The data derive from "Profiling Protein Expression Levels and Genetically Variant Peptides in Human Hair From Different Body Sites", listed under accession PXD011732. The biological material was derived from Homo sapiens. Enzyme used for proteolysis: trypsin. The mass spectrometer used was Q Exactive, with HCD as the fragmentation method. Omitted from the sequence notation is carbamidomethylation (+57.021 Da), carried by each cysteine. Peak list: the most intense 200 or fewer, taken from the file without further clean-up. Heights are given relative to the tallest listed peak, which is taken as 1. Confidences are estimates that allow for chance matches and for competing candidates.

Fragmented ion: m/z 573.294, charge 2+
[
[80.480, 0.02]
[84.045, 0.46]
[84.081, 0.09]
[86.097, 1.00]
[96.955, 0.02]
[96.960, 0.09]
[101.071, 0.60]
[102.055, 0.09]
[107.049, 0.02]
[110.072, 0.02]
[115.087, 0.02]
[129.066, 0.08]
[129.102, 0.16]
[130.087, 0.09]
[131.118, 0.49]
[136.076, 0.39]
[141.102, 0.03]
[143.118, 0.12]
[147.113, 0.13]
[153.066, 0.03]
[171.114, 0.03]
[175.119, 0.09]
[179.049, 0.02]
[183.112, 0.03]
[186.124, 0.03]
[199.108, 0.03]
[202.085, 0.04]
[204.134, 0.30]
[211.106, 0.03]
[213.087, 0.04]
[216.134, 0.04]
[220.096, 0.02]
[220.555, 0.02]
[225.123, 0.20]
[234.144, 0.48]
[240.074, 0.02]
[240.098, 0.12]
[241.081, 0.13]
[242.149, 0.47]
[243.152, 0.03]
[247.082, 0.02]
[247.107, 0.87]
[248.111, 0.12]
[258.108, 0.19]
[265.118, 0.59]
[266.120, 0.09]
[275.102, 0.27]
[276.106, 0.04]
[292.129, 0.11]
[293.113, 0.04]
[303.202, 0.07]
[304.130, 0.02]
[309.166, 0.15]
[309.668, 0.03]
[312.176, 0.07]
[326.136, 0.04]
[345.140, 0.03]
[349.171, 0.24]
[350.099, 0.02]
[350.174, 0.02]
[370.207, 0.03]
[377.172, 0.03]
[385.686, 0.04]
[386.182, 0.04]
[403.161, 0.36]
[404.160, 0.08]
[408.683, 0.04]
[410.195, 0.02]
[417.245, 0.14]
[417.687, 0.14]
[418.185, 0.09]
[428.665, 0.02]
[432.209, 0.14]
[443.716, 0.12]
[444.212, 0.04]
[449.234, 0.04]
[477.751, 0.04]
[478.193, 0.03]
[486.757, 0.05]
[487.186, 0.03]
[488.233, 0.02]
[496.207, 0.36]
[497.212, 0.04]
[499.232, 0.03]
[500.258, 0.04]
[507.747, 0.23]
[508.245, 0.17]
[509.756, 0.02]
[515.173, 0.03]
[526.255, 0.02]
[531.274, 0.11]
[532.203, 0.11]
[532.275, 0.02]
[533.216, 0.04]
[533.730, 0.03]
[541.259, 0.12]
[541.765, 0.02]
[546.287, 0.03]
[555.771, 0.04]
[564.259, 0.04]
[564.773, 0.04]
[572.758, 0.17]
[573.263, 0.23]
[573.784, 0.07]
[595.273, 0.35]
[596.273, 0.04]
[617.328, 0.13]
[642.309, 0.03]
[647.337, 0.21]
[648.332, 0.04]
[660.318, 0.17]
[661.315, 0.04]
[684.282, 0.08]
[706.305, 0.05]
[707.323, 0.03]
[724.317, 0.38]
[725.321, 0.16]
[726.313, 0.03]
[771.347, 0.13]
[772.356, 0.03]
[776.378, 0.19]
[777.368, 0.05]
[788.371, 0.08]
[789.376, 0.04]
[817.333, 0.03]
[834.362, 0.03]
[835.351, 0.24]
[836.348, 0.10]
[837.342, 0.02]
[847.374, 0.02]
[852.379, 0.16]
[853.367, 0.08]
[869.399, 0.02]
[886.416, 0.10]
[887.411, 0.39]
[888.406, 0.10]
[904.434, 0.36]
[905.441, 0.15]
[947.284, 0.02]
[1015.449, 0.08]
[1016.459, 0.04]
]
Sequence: no peptide assigned
Precursor neutral mass: 1144.573 Da